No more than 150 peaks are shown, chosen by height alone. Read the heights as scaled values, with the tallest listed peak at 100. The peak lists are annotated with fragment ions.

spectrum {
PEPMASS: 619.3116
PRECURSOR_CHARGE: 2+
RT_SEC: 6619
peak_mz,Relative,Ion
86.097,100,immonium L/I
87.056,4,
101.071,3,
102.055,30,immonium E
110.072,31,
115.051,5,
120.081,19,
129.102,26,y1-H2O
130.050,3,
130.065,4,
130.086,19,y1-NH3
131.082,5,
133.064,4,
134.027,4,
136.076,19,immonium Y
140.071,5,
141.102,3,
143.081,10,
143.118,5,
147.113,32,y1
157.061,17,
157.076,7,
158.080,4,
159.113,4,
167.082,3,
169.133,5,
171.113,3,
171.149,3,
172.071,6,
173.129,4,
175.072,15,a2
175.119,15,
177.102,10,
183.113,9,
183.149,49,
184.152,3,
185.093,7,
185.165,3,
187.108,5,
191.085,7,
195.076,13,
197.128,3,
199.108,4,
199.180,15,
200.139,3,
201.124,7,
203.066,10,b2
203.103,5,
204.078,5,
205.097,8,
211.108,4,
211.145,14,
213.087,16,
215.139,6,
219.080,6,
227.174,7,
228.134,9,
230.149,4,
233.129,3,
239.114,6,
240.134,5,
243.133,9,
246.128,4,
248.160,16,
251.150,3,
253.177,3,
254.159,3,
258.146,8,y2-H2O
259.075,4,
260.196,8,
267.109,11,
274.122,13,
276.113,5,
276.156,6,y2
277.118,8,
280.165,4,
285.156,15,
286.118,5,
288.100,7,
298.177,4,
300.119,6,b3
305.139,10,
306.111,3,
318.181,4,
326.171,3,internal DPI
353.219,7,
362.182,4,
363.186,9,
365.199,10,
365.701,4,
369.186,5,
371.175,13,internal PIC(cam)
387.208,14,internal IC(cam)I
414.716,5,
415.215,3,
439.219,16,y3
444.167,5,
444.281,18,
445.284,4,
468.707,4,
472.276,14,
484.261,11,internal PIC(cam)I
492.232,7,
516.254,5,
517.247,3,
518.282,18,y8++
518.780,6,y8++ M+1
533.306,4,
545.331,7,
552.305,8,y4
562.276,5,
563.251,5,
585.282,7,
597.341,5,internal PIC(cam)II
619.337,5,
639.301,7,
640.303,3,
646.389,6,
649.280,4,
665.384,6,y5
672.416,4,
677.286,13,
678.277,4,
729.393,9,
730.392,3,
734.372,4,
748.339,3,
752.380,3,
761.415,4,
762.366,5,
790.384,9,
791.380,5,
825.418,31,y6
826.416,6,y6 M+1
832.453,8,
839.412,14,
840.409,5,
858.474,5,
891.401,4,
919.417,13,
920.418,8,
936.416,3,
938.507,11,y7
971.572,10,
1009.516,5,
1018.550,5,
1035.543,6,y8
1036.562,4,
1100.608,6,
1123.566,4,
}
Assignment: SDPIC(cam)IIYEK (0.60); SDPIC(cam)LIYEK (0.40)

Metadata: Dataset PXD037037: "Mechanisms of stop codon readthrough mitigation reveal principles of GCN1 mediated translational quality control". Organisms in this study: Caenorhabditis elegans and Homo sapiens. Proteins were proteolysed with trypsin. Acquisition: HCD on Q Exactive HF.